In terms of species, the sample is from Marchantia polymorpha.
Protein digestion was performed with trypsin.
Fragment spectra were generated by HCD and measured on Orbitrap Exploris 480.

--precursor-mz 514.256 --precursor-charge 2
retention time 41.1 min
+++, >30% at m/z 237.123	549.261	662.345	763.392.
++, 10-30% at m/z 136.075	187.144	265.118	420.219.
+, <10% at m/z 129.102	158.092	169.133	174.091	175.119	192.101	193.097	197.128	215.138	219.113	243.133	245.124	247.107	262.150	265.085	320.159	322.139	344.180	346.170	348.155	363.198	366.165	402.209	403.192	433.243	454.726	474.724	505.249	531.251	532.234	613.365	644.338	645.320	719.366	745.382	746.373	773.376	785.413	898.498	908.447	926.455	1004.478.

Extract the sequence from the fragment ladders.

The 2+ precursor at m/z 514.256 corresponds to a neutral mass of 1026.497 Da.

y ions: C-terminus first, starting mass water plus a proton (19.018):
y1 175.119: +156.101 = R
y2 262.150: +87.031 = S
y3 363.198: +101.048 = T
y4 420.219: +57.021 = G
y5 549.261: +129.042 = E
y6 662.345: +113.084 = L/I
y7 763.392: +101.047 = T
y8 926.455: +163.063 = Y
Last y -> MH+ (whole peptide): 101.05 = T

b series, read from the N-terminus, starting from a proton (1.007):
b2 265.118: +264.111 = possibly T + Y (order not shown)
b3 366.165: +101.047 = T

TYTLEGTSR is the matched peptide, and its calculated mass is 1026.498 Da. These steps cannot tell L from I.

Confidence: near certain, 99%
Interpreted peaks: 237.12 (a2), 763.39 (y7), 549.26 (y5), 662.35 (y6), 420.22 (y4), 265.12 (b2), 136.08 (Imm-Y), 187.14 (int(TL-CO)), 348.16 (b3-H2O), 175.12 (y1), 366.17 (b3), 745.38 (y7-H2O), 215.14 (int(TL)), 531.25 (y5-H2O), 926.46 (y8), 454.73 (y8-H2O++), 245.12 (y2-NH3), 746.37 (y7-NH3), 197.13 (int(TL-H2O)), 403.19 (y4-NH3), 158.09 (y1-NH3), 532.23 (y5-NH3), 505.25 (precursor-H2O++), 247.11 (b2-H2O), 363.20 (y3), 908.45 (y8-H2O), 243.13 (int(LE)), 262.15 (y2), 402.21 (y4-H2O), 346.17 (y3-NH3), 644.34 (y6-H2O), 344.18 (int(TLE)), 645.32 (y6-NH3)